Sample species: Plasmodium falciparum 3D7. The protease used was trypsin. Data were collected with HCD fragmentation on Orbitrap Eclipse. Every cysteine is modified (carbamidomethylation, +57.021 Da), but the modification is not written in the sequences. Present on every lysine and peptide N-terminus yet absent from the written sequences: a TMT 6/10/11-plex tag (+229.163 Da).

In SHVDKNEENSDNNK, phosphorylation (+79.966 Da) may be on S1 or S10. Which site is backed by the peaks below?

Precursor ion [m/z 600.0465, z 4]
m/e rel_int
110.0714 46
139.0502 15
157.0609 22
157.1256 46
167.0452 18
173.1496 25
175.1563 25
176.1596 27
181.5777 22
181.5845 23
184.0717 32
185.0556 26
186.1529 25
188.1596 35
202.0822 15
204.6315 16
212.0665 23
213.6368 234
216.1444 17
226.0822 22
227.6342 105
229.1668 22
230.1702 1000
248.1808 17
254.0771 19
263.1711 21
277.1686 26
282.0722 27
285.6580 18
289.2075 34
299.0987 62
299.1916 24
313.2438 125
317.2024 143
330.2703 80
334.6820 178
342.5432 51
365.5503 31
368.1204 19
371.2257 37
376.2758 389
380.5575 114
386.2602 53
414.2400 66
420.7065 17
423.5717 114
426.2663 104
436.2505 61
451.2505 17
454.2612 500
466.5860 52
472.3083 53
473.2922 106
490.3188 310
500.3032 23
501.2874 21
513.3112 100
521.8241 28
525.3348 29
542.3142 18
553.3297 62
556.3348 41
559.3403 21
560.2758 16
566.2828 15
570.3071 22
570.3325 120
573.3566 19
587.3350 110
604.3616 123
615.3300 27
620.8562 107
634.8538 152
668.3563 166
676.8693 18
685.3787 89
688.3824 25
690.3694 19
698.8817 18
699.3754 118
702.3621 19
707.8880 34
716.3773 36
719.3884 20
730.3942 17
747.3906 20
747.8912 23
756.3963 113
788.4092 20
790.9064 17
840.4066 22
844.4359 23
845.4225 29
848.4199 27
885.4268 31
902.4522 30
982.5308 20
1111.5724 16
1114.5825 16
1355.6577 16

b4²⁺ at 334.6820, b2 at 454.2612 and b4 at 668.3563 will fit S10 but will not fit S1. The peptide is SHVDKNEENS[+79.9663]DNNK, with the modification on S10.

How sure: 99%
Peaks accounted for: 110.0714: imm(H); 227.6342: b2²⁺; 230.1702: tag ion; 277.1686: b3²⁺; 289.2075: a1; 317.2024: b1; 334.6820: b4²⁺; 342.5432: b5³⁺; 376.2758: y1; 380.5575: b6³⁺; 423.5717: b7³⁺; 426.2663: a2; 436.2505: b2-H2O; 454.2612: b2; 466.5860: b8³⁺; 472.3083: y2-H2O; 473.2922: y2-NH3; 490.3188: y2; 513.3112: b5²⁺; 525.3348: a3; 553.3297: b3; 570.3325: b6²⁺; 587.3350: y3-NH3; 604.3616: y3; 634.8538: b7²⁺; 668.3563: b4; 690.3694: b8-H2O²⁺; 699.3754: b8²⁺; 702.3621: y4-NH3; 716.3773: int(DKNE); 719.3884: y4; 730.3942: int(KNEE); 747.3906: b9-H2O²⁺; 747.8912: b9-H2O²⁺ iso1; 756.3963: b9²⁺; 788.4092: y5-H3PO4; 790.9064: b10-H3PO4²⁺; 848.4199: b11-H3PO4²⁺; 902.4522: y6-H3PO4